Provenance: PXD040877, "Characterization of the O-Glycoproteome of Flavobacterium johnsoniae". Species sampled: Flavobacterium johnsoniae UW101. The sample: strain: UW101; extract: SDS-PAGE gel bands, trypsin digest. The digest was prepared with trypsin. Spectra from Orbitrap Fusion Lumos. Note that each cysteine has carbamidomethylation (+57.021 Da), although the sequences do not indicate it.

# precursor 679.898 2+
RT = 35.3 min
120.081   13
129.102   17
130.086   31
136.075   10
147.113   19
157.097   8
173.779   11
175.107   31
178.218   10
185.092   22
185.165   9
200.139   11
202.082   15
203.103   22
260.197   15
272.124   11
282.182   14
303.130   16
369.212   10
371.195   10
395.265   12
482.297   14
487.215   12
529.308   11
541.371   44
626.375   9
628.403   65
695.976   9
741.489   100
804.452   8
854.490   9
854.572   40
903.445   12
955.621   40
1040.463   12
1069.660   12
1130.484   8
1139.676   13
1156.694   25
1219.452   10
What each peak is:
147.11 y1 +K
260.20 y2 +I
541.37 y5 +PAL
628.40 y6 +S
741.49 y7 +I
854.57 y8 +L
955.62 y9 +T
1069.66 y10 +N
1156.69 y11 +S
203.10 b2 +TT
129.10 y1-H2O
130.09 y1-NH3
1139.68 y11-NH3
185.09 b2-H2O
272.12 b3-H2O
487.22 b5-H2O
175.11 a2
202.08 int(SN)
282.18 int(PAL)
303.13 int(TSN)
369.21 int(ISPA)
395.27 int(PALI)
Likeliest peptide: TTSNTLISPALIK
Certainty: 99%
Molecular formula: C60H107N15O20
Monoisotopic mass: 1357.7817 Da
Explained intensity: 76%
Cleavages seen: 9 of 12
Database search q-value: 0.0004
Neutral mass: 1357.781 Da